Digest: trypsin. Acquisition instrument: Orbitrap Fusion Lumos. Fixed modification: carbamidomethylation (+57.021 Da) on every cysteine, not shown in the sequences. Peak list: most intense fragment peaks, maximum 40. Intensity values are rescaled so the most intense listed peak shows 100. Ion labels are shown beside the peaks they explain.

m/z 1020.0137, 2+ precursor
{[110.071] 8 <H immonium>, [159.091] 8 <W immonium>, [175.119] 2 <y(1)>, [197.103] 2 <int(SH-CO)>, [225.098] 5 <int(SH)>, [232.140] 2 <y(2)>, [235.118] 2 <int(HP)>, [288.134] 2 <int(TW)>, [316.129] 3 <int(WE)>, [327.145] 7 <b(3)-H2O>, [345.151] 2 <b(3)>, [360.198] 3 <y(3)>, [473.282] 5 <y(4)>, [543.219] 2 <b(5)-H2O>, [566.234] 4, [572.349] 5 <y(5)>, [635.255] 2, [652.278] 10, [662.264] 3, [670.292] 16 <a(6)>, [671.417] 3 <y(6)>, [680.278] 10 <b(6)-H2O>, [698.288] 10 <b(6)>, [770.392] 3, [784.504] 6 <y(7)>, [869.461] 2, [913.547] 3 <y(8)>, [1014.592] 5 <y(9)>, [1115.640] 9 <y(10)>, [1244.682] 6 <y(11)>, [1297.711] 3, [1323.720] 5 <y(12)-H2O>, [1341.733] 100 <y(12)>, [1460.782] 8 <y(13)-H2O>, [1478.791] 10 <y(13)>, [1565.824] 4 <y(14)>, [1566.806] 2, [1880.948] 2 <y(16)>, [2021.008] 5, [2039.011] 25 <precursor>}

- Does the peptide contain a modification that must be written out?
  Modifications to report: none.

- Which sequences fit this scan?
  GTWESHPETTELVVLQGR
P(correct): 0.99
Could also be: none

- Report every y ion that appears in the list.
  y1, y2, y3, y4, y5, y6, y7, y8, y9, y10, y11, y12, y13, y14 and y16.